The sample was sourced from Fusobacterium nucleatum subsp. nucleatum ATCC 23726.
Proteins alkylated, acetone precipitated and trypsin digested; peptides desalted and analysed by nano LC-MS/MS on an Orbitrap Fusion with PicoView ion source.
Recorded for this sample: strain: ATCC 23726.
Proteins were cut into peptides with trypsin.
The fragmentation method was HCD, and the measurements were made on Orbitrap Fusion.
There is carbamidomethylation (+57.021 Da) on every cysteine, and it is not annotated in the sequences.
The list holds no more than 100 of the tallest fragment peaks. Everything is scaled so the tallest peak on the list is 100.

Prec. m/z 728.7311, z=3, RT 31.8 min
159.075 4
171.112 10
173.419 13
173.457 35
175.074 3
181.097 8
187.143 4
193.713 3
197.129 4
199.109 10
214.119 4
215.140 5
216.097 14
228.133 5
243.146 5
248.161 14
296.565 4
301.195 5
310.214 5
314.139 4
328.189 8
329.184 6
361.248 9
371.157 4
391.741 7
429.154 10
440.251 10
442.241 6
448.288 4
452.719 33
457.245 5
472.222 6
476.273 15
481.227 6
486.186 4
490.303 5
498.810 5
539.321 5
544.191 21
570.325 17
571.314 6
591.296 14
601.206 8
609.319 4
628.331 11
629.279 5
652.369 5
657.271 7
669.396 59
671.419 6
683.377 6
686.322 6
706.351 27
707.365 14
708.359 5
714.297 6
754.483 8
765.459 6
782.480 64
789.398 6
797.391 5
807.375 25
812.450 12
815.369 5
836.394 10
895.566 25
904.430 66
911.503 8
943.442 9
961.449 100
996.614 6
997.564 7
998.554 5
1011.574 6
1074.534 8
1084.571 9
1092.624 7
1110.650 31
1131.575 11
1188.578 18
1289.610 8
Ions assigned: 171.11 = int(GL), 181.10 = int(PT-H2O), 187.14 = int(LT-CO), 197.13 = int(LT-H2O), 199.11 = int(PT), 214.12 = int(NV), 215.14 = int(LT), 216.10 = int(TGG), 228.13 = int(GGL), 243.15 = b2, 248.16 = y2, 328.19 = int(VDL), 329.18 = int(LTGG), 361.25 = y3, 371.16 = int(GPTD), 391.74 = b7^2, 448.29 = b8^2, 452.72 = y8^2, 457.25 = b4, 472.22 = y9-H2O^2, 476.27 = y4, 481.23 = y9^2, 490.30 = b9-NH3^2, 498.81 = b9^2, 544.19 = int(PTDDD), 570.33 = b5, 591.30 = y5, 652.37 = b6-NH3, 657.27 = int(PTDDDI), 669.40 = b6, 754.48 = a7, 765.46 = b7-NH3, 782.48 = b7, 807.38 = y7, 895.57 = b8, 904.43 = y8, 943.44 = y9-H2O, 961.45 = y9, 996.61 = b9, 1074.53 = y10, 1110.65 = b11, 1188.58 = y12, 1289.61 = y13
Best candidate: KNVDLVILTGGLGPTDDDITK
Match confidence: 99%
Alternative assignments: none
Modified residues: none
Elemental formula: C95H162N24O34
Theoretical neutral mass: 2183.1685 Da
Bond coverage: 15 of 20
Taxon: Fusobacterium nucleatum
Precursor neutral mass: 2183.171 Da